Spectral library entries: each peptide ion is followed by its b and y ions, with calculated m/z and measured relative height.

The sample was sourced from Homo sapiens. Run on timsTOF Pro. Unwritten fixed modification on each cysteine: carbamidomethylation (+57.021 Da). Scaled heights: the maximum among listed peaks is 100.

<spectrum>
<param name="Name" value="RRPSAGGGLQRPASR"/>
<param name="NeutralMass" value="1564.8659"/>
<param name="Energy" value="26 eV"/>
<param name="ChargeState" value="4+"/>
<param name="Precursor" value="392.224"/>
<mz>262.15 333.19 341.69 357.70 370.20 414.25 426.74 430.24 471.27 499.78 578.81 627.34 682.37 739.40</mz>
<rel_int>88 56 86 59 37 69 64 100 37 40 58 42 50 45</rel_int>
<assignment>"y(2)" "y(3)" "b(7)(2+)" "y(6)(2+)" "b(8)(2+)" "y(7)(2+)" "b(9)(2+)" "y(4)" "y(9)(2+)" "y(10)(2+)" "y(12)(2+)" "y(13)(2+)" "b(7)" "b(8)"</assignment>
</spectrum>

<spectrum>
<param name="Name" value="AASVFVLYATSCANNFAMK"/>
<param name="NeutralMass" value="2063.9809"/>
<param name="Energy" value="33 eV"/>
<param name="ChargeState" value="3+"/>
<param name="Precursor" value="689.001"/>
<mz>349.19 496.26 575.32 607.77 688.40 724.34 795.38 795.38 851.47 955.41 1042.44 1143.49 1214.53</mz>
<rel_int>37 88 70 75 47 100 68 36 19 49 44 34 21</rel_int>
<assignment>"y(3)" "y(4)" "b(6)" "y(11)(2+)" "b(7)" "y(6)" "y(14)(2+)" "y(7)" "b(8)" "y(8)" "y(9)" "y(10)" "y(11)"</assignment>
</spectrum>

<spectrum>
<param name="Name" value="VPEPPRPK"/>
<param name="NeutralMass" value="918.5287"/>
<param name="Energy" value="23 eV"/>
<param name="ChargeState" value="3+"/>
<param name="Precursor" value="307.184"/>
<mz>244.17 297.69 400.27 497.32 594.37 723.41</mz>
<rel_int>41 79 56 41 100 32</rel_int>
<assignment>"y(2)" "y(5)(2+)" "y(3)" "y(4)" "y(5)" "y(6)"</assignment>
</spectrum>

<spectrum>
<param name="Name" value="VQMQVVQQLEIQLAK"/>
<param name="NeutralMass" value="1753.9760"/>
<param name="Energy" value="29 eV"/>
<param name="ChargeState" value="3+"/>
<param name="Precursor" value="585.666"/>
<mz>218.15 228.13 331.23 359.17 407.76 459.29 487.23 572.38 585.35 586.30 685.37 698.91 701.42 813.43 814.50 942.56 1054.57 1070.62 1183.61</mz>
<rel_int>44 48 46 63 56 47 65 75 100 52 33 27 68 30 49 34 50 28 48</rel_int>
<assignment>"y(2)" "b(2)" "y(3)" "b(3)" "y(7)(2+)" "y(4)" "b(4)" "y(5)" "y(10)(2+)" "b(5)" "b(6)" "y(12)(2+)" "y(6)" "b(7)" "y(7)" "y(8)" "b(9)" "y(9)" "b(10)"</assignment>
</spectrum>

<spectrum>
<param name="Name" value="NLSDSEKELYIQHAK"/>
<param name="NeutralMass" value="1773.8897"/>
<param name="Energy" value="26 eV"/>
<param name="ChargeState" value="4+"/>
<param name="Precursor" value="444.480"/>
<mz>355.21 380.21 436.75 483.27 565.32 590.28 596.35 673.36 730.87 759.41 774.39 872.50 903.41 1001.54 1016.49 1129.64</mz>
<rel_int>53 20 37 38 32 28 100 17 19 28 39 38 27 33 27 4</rel_int>
<assignment>"y(3)" "y(6)(2+)" "y(7)(2+)" "y(4)" "y(9)(2+)" "b(10)(2+)" "y(5)" "y(11)(2+)" "y(12)(2+)" "y(6)" "y(13)(2+)" "y(7)" "b(8)" "y(8)" "b(9)" "y(9)"</assignment>
</spectrum>

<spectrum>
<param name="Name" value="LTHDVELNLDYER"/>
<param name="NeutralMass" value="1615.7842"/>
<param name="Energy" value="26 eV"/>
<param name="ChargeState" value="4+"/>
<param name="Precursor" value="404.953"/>
<mz>234.12 304.16 404.71 518.28 526.26 657.32 695.34</mz>
<rel_int>57 54 68 100 66 60 57</rel_int>
<assignment>"y(3)(2+)" "y(2)" "b(7)(2+)" "b(9)(2+)" "y(8)(2+)" "b(11)(2+)" "y(5)"</assignment>
</spectrum>

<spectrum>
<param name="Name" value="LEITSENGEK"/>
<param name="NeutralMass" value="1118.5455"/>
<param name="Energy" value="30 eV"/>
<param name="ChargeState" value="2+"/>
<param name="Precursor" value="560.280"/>
<mz>243.13 333.18 356.22 447.22 576.26 663.29 764.34 844.40 877.43 1006.47</mz>
<rel_int>100 56 29 45 50 51 76 27 39 28</rel_int>
<assignment>"b(2)" "y(3)" "b(3)" "y(4)" "y(5)" "y(6)" "y(7)" "b(8)" "y(8)" "y(9)"</assignment>
</spectrum>

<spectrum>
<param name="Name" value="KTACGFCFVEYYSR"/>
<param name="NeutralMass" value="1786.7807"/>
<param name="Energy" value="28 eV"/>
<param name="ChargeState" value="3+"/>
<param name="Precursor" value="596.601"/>
<mz>413.17 425.21 461.22 482.23 518.24 562.25 588.28 665.31 682.29 717.32 816.39 825.34 963.46 972.41 1123.49</mz>
<rel_int>58 38 40 49 43 100 36 60 46 46 39 71 20 33 28</rel_int>
<assignment>"b(7)(2+)" "y(3)" "b(4)" "y(7)(2+)" "b(5)" "y(8)(2+)" "y(4)" "b(6)" "b(11)(2+)" "y(5)" "y(6)" "b(7)" "y(7)" "b(8)" "y(8)"</assignment>
</spectrum>

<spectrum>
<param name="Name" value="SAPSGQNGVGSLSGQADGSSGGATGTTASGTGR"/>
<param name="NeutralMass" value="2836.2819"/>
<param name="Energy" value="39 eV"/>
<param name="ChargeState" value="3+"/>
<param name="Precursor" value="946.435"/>
<mz>477.24 642.28 649.33 699.31 798.37 807.40 979.48 1036.50 1142.54</mz>
<rel_int>59 38 82 11 49 100 83 34 44</rel_int>
<assignment>"y(5)" "b(7)" "y(7)" "b(8)" "b(9)" "y(9)" "y(11)" "y(12)" "b(13)"</assignment>
</spectrum>